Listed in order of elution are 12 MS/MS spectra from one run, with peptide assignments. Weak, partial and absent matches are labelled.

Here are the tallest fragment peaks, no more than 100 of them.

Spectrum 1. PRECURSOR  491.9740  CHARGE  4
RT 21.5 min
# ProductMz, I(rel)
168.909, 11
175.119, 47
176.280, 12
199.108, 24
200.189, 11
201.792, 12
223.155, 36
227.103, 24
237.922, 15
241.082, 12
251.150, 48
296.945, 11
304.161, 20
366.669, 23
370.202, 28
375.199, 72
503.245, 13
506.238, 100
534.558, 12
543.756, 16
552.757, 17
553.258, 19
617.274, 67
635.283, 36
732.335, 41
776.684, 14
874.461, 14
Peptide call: HLHN[Deamidated]KQESEEPEMAER
Confidence: moderate
Competing matches: HLHNKQ[Deamidated]ESEEPEMAER, very weak
The doubt is over which residue is modified.
Taxon: Cupriavidus metallidurans | Precursor neutral mass: 1963.867 Da
Peak assignments under the best match:
175.12 → y1
304.16 → y2
375.20 → y3
506.24 → y4
635.28 → y5
732.34 → y6
366.67 → y6(2+)
251.15 → b2
552.76 → b9(2+)
617.27 → b10(2+)
370.20 → b3-18
543.76 → b9-18(2+)
223.16 → a2
199.11 → internal EP-28
227.10 → internal EP
553.26 → b9(2+)+i

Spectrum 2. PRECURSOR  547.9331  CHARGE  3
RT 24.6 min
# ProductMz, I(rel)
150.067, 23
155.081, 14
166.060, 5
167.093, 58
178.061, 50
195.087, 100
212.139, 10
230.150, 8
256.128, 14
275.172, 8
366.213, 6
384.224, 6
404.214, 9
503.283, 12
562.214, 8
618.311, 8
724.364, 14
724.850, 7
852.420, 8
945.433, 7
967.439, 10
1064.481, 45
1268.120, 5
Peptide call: GHPGTKPDAYDVEGAK
Confidence: very strong
PTMs: none | Precursor mass error: -1.2 ppm | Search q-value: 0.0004 | Taxon: Cupriavidus metallidurans | Precursor neutral mass: 1640.777 Da | Cleavage: one end was not made by the enzyme | Order not fixed by the main ion series: G1-H2, P3-K6, A9-Y10, G14-K16
Peak assignments:
275.17 → y3
404.21 → y4
503.28 → y5
618.31 → y6
852.42 → y8
967.44 → y9
1064.48 → y10
724.36 → y14(2+)
195.09 → b2
167.09 → a2
155.08 → internal PG
212.14 → internal TK-18
230.15 → internal TK
256.13 → internal PGT
384.22 → internal PGTK
562.21 → internal PDAYD

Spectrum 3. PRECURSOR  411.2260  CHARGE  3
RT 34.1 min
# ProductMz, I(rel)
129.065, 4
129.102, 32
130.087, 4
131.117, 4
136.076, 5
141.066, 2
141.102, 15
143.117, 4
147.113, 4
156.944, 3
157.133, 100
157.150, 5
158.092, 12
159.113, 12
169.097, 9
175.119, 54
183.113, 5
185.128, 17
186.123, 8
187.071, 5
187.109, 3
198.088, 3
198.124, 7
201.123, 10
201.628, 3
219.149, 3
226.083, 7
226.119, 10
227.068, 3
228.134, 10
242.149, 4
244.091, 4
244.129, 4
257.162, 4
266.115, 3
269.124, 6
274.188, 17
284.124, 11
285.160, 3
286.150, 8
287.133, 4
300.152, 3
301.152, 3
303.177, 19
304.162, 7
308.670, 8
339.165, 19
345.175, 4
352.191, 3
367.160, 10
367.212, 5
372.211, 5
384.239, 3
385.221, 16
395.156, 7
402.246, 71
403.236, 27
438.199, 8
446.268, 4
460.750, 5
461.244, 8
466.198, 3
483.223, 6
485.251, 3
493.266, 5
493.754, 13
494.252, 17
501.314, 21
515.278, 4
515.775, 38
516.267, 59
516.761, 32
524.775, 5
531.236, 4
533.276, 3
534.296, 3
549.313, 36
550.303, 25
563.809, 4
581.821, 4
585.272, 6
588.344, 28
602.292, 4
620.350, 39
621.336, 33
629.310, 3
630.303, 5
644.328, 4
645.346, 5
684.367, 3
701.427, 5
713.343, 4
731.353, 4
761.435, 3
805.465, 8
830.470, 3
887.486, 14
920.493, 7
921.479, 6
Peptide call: TN[Deamidated]KGELSVQVR
Confidence: strong
PTMs: deamidation on N2 | Precursor mass error: -0.5 ppm | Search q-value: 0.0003 | Taxon: Cupriavidus metallidurans | Precursor neutral mass: 1230.656 Da | Order not fixed by the main ion series: T1-K3
Peak assignments:
175.12 → y1
274.19 → y2
402.25 → y3
201.63 → y3(2+)
501.31 → y4
588.34 → y5
701.43 → y6
830.47 → y7
887.49 → y8
345.18 → b3
531.24 → b5
644.33 → b6
731.35 → b7
158.09 → y1-17
257.16 → y2-17
385.22 → y3-17
713.34 → b7-18
300.15 → internal GEL

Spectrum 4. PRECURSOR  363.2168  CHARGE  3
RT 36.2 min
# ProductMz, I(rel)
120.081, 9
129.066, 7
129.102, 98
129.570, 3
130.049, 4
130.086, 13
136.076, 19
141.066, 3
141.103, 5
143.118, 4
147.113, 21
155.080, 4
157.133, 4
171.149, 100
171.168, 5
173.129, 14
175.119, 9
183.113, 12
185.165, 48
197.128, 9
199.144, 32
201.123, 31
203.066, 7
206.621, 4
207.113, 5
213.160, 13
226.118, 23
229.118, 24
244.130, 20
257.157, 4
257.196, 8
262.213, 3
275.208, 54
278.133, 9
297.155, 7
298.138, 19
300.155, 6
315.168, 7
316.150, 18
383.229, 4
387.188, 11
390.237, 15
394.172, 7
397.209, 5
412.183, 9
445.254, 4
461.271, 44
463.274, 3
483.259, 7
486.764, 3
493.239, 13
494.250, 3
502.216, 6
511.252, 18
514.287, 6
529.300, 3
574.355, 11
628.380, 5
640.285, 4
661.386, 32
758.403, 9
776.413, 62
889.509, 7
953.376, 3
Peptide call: VVIDSIADKK
Confidence: very strong
PTMs: none | Precursor mass error: +0.1 ppm | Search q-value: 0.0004 | Taxon: Cupriavidus metallidurans | Precursor neutral mass: 1086.629 Da | Cleavage: one end was not made by the enzyme | Order not fixed by the main ion series: none
Peak assignments:
147.11 → y1
275.21 → y2
390.24 → y3
461.27 → y4
574.36 → y5
661.39 → y6
776.41 → y7
445.25 → y8(2+)
199.14 → b2
514.29 → b5
129.10 → y1-18
130.09 → y1-17
257.20 → y2-18
758.40 → y7-18
171.15 → a2
173.13 → internal SI-28
183.11 → internal SI-18
185.17 → internal VI-28
201.12 → internal SI
203.07 → internal DS
213.16 → internal VI
229.12 → internal ID
244.13 → internal DK
298.14 → internal IDS-18
300.16 → internal IAD
315.17 → internal ADK
316.15 → internal IDS
387.19 → internal DSIA

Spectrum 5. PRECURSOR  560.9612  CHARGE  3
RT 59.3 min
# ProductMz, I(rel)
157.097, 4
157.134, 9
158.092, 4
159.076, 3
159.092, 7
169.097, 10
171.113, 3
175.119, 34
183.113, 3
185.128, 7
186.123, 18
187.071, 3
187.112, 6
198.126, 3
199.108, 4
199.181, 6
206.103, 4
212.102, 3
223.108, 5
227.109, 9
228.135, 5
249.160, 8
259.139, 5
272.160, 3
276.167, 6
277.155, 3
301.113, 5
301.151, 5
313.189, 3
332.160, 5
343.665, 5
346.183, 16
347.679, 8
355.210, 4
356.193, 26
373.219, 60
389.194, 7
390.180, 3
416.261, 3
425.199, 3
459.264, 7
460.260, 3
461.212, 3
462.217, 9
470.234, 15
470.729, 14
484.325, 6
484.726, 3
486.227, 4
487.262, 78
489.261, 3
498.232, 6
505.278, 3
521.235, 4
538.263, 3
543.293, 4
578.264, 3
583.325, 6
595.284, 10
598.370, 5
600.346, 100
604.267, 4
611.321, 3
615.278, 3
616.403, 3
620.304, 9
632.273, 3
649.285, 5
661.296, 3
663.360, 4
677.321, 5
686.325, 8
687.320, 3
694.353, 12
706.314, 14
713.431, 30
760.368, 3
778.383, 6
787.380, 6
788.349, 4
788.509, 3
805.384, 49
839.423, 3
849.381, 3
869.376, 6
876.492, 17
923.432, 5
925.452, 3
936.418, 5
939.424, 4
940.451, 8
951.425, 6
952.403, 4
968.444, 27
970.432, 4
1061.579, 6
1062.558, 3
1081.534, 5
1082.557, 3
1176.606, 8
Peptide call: VGYK[Carbamidomethyl]DGQYLLNPTR
Confidence: weak
Competing matches: [Carbamidomethyl]-VGYKDGQYLLNPTR, very weak
The doubt is over which residue is modified.
Precursor neutral mass: 1679.862 Da
Peak assignments under the best match:
175.12 → y1
276.17 → y2
373.22 → y3
187.11 → y3(2+)
487.26 → y4
600.35 → y5
713.43 → y6
876.49 → y7
1061.58 → y9
1176.61 → y10
157.10 → b2
505.28 → b4
620.30 → b5
677.32 → b6
805.38 → b7
968.44 → b8
484.73 → b8(2+)
1081.53 → b9
158.09 → y1-17
259.14 → y2-17
355.21 → y3-18
356.19 → y3-17
470.23 → y4-17
583.33 → y5-17
787.38 → b7-18
788.35 → b7-17
951.43 → b8-17
694.35 → b12-18(2+)
940.45 → a8
171.11 → internal PT-28
199.11 → internal PT
212.10 → internal NP
228.14 → internal LN
249.16 → internal YL-28
277.16 → internal YL
301.11 → internal DGQ
301.15 → internal K[Carbamidomethyl]D
486.23 → internal K[Carbamidomethyl]DGQ
521.24 → internal GYK[Carbamidomethyl]D

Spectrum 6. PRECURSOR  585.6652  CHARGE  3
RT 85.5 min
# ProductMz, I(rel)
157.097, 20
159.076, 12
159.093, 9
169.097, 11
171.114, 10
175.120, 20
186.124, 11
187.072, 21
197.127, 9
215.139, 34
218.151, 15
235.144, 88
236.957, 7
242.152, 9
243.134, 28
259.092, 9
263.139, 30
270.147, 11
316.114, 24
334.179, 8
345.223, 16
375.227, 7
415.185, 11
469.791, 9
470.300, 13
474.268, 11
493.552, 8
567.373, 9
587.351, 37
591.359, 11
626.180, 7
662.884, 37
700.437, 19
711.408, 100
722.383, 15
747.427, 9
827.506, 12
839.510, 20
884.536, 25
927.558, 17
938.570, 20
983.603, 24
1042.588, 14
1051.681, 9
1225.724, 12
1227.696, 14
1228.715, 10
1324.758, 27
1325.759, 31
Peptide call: VYAPPK[Carbamidomethyl]DNLILEGIR
Confidence: moderate
Precursor neutral mass: 1753.974 Da
Peak assignments:
175.12 → y1
345.22 → y3
474.27 → y4
587.35 → y5
700.44 → y6
927.56 → y8
1042.59 → y9
1227.70 → y10
1324.76 → y11
662.88 → y11(2+)
711.41 → y12(2+)
263.14 → b2
334.18 → b3
235.14 → a2
159.08 → internal EG-28
169.10 → internal AP
171.11 → internal GI
187.07 → internal EG
215.14 → internal LE-28
243.13 → internal LE
722.38 → internal PPK[Carbamidomethyl]DNL
1325.76 → y11+i

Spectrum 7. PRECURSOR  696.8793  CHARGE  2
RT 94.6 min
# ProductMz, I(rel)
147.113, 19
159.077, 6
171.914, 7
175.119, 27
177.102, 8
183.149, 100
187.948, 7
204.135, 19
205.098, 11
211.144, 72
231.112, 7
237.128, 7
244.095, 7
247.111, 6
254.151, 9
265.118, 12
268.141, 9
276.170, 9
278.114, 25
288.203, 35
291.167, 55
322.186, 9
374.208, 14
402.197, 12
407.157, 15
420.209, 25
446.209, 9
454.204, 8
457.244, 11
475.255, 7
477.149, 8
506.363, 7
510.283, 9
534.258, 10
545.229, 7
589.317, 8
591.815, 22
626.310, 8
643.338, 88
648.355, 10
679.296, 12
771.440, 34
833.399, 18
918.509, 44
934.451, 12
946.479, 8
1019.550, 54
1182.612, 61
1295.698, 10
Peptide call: PLYTFKPEELR
Confidence: very strong
PTMs: none | Precursor mass error: -0.6 ppm | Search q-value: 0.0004 | Taxon: Cupriavidus metallidurans | Precursor neutral mass: 1391.744 Da | Cleavage: one end was not made by the enzyme | Order not fixed by the main ion series: P7-E9
Peak assignments:
175.12 → y1
288.20 → y2
643.34 → y5
771.44 → y6
918.51 → y7
1019.55 → y8
510.28 → y8(2+)
1182.61 → y9
591.82 → y9(2+)
1295.70 → y10
648.36 → y10(2+)
211.14 → b2
374.21 → b3
475.26 → b4
626.31 → y5-17
457.24 → b4-18
183.15 → a2
265.12 → internal YT
276.17 → internal FK

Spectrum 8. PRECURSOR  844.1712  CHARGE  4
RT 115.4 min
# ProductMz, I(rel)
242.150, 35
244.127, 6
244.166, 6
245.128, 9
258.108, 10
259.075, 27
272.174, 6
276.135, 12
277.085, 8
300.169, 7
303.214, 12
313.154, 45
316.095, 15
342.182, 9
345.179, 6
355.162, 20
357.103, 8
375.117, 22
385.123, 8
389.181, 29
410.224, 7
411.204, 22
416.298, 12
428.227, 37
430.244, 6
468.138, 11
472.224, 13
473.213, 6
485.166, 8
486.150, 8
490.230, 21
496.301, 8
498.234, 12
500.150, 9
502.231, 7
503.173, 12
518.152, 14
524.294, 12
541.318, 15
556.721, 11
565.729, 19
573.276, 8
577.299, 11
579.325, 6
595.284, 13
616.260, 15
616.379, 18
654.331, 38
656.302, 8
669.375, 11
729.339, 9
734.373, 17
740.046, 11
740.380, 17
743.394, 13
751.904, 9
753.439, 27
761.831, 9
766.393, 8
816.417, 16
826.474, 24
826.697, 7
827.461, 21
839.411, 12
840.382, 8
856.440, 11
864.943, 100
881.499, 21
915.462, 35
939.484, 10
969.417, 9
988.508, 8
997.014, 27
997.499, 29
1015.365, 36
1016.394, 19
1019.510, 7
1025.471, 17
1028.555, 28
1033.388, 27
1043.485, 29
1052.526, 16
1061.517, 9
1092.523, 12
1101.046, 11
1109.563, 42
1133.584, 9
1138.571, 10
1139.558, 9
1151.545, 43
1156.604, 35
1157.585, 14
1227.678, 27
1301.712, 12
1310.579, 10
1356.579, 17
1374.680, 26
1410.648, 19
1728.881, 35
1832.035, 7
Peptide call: QIWLQN[Deamidated]GSDIPQYTPEQFAQFQHAEIKR
Confidence: strong
PTMs: deamidation on N6 | Precursor mass error: +0.9 ppm | Taxon: Cupriavidus metallidurans | Precursor neutral mass: 3372.656 Da | Order not fixed by the main ion series: Q1-I2, N6-D9, P11-Q12, Q17-F18, A24-E25, K27-R28
Peak assignments:
303.21 → y2
416.30 → y3
616.38 → y5
753.44 → y6
881.50 → y7
1028.56 → y8
1156.60 → y9
1227.68 → y10
751.90 → y12(2+)
816.42 → y13(2+)
1728.88 → y14
864.94 → y14(2+)
915.46 → y15(2+)
997.01 → y16(2+)
1109.56 → y18(2+)
740.05 → y18(3+)
242.15 → b2
428.23 → b3
541.32 → b4
669.38 → b5
1043.49 → b9
743.39 → y12-17(2+)
856.44 → y14-17(2+)
1052.53 → y17-17(2+)
1101.05 → y18-17(2+)
1157.59 → y19-17(2+)
410.22 → b3-18
411.20 → b3-17
524.29 → b4-17
766.39 → b6-18
1025.47 → b9-18
1138.57 → b10-18
1139.56 → b10-17
258.11 → internal EQ
276.14 → internal QF
300.17 → internal IW
355.16 → internal PEQ
375.12 → internal N[Deamidated]GSD
389.18 → internal PQY
490.23 → internal PQYT
502.23 → internal PEQF
740.38 → y18(3+)+i

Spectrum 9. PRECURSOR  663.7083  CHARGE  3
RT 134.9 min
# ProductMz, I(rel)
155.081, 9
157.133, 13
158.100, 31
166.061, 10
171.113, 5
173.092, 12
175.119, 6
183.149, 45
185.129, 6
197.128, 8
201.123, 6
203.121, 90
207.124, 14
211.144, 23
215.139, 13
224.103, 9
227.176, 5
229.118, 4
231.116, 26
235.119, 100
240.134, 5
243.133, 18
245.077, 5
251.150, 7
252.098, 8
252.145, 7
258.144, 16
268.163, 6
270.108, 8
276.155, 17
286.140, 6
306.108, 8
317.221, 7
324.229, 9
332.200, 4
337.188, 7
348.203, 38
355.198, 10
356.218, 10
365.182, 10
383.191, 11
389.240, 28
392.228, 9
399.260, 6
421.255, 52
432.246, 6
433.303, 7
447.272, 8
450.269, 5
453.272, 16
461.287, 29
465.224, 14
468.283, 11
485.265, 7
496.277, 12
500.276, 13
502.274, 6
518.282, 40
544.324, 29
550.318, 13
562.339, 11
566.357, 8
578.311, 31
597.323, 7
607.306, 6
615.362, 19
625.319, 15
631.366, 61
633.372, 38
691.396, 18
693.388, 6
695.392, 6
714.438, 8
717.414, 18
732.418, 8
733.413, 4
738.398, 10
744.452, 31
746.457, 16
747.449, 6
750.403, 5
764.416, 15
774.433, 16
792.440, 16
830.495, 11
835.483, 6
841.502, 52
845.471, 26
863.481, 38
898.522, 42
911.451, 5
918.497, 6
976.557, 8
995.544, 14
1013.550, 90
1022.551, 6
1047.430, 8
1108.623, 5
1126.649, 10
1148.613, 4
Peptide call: MVPHLITALN[Deamidated]GPLLELEK
Confidence: very strong
PTMs: deamidation on N10 | Precursor mass error: +0.7 ppm | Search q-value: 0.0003 | Taxon: Cupriavidus metallidurans | Precursor neutral mass: 1988.103 Da | Order not fixed by the main ion series: M1-V2, P3-H4, E17-K18
Peak assignments:
276.16 → y2
389.24 → y3
518.28 → y4
631.37 → y5
744.45 → y6
841.50 → y7
421.26 → y7(2+)
898.52 → y8
1013.55 → y9
231.12 → b2
465.22 → b4
578.31 → b5
691.40 → b6
792.44 → b7
863.48 → b8
432.25 → b8(2+)
976.56 → b9
1148.61 → b11
258.14 → y2-18
500.28 → y4-18
995.54 → y9-18
1108.62 → y10-18
774.43 → b7-18
845.47 → b8-18
203.12 → a2
550.32 → a5
835.48 → a8
155.08 → internal GP
157.13 → internal AL-28
173.09 → internal TA
183.15 → internal PL-28
185.13 → internal AL
197.13 → internal VP
201.12 → internal LN[Deamidated]-28
207.12 → internal PH-28
211.14 → internal PL
215.14 → internal IT
227.18 → internal LI
229.12 → internal LN[Deamidated]
235.12 → internal PH
243.13 → internal LE
251.15 → internal HL
268.16 → internal GPL
270.11 → internal N[Deamidated]GP
286.14 → internal LN[Deamidated]G
324.23 → internal PLL
348.20 → internal PHL
356.22 → internal LLE
383.19 → internal LN[Deamidated]GP
399.26 → internal LITA
447.27 → internal VPHL
453.27 → internal PLLE
461.29 → internal PHLI
566.36 → internal PLLEL
633.37 → internal PHLITA
695.39 → internal PLLELE

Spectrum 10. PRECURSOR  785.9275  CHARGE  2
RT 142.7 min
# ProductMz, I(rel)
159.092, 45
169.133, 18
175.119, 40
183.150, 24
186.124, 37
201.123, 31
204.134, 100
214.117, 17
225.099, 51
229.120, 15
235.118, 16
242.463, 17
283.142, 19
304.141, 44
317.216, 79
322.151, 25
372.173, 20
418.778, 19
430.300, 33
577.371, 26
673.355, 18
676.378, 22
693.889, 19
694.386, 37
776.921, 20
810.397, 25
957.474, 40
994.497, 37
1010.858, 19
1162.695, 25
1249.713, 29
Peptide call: SPHSTLEELFLLGK
Confidence: very strong
PTMs: none | Precursor mass error: +0.1 ppm | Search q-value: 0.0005 | Taxon: Cupriavidus metallidurans | Precursor neutral mass: 1569.840 Da | Cleavage: one end was not made by the enzyme | Order not fixed by the main ion series: S1-P2, T5-L9, G13-K14
Peak assignments:
204.13 → y2
317.22 → y3
430.30 → y4
577.37 → y5
1162.70 → y10
1249.71 → y11
693.89 → y12(2+)
322.15 → b3
994.50 → b9
186.12 → y2-18
304.14 → b3-18
776.92 → p-18(2+)
225.10 → internal HS
235.12 → internal PH

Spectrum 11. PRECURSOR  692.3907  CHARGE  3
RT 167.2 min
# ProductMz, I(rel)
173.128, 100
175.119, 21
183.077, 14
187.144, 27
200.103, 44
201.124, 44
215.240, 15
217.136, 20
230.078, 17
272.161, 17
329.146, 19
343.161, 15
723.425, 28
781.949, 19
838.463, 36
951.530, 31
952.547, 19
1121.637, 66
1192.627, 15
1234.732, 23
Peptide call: SIAQLGGDVIGLLDHLGLQR
Confidence: strong
PTMs: none | Precursor mass error: -1.5 ppm | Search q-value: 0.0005 | Taxon: Cupriavidus metallidurans | Precursor neutral mass: 2074.150 Da | Cleavage: one end was not made by the enzyme | Order not fixed by the main ion series: S1-I2, Q4-L5, G6-V9, G11-L12, H15-Q19
Peak assignments:
175.12 → y1
723.43 → y6
838.46 → y7
951.53 → y8
1121.64 → y10
1234.73 → y11
781.95 → y15(2+)
201.12 → b2
272.16 → b3
173.13 → a2
200.10 → internal AQ
230.08 → internal GGD
329.15 → internal GGDV
343.16 → internal LGGD

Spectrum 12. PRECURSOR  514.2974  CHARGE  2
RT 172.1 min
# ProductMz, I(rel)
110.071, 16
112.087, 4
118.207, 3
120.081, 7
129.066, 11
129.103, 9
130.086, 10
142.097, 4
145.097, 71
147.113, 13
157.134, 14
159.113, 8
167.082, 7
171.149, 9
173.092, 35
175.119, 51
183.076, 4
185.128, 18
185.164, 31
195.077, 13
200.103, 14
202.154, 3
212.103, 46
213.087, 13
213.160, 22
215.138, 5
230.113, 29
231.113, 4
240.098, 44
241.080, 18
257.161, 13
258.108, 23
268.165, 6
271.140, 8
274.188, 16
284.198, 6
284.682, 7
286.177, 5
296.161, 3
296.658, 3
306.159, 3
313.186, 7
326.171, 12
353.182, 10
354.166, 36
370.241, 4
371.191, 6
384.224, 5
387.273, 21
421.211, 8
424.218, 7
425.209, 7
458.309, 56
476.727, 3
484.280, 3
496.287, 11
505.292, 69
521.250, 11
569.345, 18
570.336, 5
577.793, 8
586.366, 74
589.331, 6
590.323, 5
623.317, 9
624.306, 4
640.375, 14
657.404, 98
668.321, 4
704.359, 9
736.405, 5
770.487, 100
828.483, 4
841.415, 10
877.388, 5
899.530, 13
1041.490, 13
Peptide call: QELAQAIVR
Confidence: very strong
PTMs: none | Precursor mass error: -1.9 ppm | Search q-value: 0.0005 | Taxon: Cupriavidus metallidurans | Precursor neutral mass: 1026.580 Da | Cleavage: one end was not made by the enzyme | Order not fixed by the main ion series: none
Peak assignments:
175.12 → y1
274.19 → y2
387.27 → y3
458.31 → y4
586.37 → y5
657.40 → y6
770.49 → y7
899.53 → y8
258.11 → b2
371.19 → b3
257.16 → y2-17
370.24 → y3-17
569.35 → y5-17
640.38 → y6-17
240.10 → b2-18
241.08 → b2-17
353.18 → b3-18
354.17 → b3-17
424.22 → b4-18
623.32 → b6-18
736.41 → b7-18
230.11 → a2
505.29 → p-18(2+)
157.13 → internal LA-28
185.13 → internal LA
185.16 → internal IV-28
200.10 → internal AQ
213.16 → internal IV
271.14 → internal AQA
284.20 → internal AIV
313.19 → internal LAQ
384.22 → internal LAQA
112.09 → Imm-R-17

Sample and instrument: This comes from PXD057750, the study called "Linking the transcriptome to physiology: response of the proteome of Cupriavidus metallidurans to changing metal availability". This sample is of Cupriavidus metallidurans CH34 origin. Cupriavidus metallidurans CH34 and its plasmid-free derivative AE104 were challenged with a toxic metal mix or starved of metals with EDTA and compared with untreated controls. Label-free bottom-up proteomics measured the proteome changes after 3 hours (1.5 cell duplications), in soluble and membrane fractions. The proteins underwent trypsin digestion. Spectra were recorded on Orbitrap Exploris 480 using HCD fragmentation.